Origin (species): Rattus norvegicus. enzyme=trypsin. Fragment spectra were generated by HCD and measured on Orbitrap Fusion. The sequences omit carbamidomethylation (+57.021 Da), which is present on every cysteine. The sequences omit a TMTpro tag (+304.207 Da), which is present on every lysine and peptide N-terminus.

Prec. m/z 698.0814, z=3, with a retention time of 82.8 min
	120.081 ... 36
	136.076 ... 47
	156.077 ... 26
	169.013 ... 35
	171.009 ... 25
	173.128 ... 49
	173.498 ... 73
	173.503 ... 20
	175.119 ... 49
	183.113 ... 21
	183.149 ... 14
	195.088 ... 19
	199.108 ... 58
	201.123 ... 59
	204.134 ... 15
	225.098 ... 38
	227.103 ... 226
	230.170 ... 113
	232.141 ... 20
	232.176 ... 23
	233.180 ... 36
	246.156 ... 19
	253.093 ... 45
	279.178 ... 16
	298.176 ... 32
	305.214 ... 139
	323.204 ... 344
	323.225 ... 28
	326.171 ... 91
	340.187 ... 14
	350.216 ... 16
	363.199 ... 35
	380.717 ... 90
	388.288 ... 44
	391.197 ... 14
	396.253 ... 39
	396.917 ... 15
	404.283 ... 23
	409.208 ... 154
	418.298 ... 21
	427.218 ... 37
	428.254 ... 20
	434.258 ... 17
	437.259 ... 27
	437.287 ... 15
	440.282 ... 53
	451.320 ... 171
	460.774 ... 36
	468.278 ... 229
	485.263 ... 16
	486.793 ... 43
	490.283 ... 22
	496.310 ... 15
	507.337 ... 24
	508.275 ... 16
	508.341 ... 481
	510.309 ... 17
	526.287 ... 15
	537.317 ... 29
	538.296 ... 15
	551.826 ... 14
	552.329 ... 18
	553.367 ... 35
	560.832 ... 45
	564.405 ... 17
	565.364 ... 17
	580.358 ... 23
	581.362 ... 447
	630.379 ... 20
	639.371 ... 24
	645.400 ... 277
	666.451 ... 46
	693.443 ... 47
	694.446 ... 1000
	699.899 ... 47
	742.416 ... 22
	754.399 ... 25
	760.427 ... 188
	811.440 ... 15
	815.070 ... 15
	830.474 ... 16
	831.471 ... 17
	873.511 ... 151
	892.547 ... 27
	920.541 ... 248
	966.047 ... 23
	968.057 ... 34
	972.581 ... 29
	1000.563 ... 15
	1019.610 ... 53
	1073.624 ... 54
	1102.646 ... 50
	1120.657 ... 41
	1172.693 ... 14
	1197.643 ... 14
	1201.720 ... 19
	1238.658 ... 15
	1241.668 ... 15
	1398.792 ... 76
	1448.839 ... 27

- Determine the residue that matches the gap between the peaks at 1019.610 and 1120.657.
  Taking the difference yields 101.047, in agreement with threonine (T), residue mass 101.048.

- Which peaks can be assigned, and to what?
  451.320 [y1 +K]; 508.341 [y2 +G]; 645.400 [y3 +H]; 323.204 [y3++]; 760.427 [y4 +D]; 380.717 [y4++]; 873.511 [y5 +L]; 437.259 [y5++]; 972.581 [y6 +V]; 486.793 [y6++]; 1073.624 [y7 +T]; 537.317 [y7++]; 1172.693 [y8 +V]; 1398.792 [y10 +PE]; 699.899 [y10++]; 468.278 [b1 +Y]; 581.362 [b2 +L]; 694.446 [b3 +L]; 920.541 [b5 +PE]; 1019.610 [b6 +V]; 1120.657 [b7 +T]; 742.416 [y4-H2O]; 428.254 [y5-H2O++]; 1102.646 [b7-H2O]; 1201.720 [b8-H2O]; 440.282 [a1]; 553.367 [a2]; 666.451 [a3]; 892.547 [a5]; 173.128 [VT-CO internal]; 183.113 [VT-H2O internal]; 195.088 [HG internal]; 199.108 [PE-CO internal]; 201.123 [VT internal]; 225.098 [DH-CO internal]; 227.103 [PE internal]; 253.093 [DH internal]; 326.171 [PEV internal]; 340.187 [LPE internal]; 427.218 [PEVT internal]; 526.287 [PEVTV internal]; 639.371 [PEVTVL internal]; 136.076 [imm Y]; 305.214 [cleaved tag]

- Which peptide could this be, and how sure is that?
  - YLLPEVTVLDHGK (prob. 99%)

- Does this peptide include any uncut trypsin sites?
  None were missed.

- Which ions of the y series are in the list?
  y1, y2, y3, y4, y5, y6, y7, y8 and y10.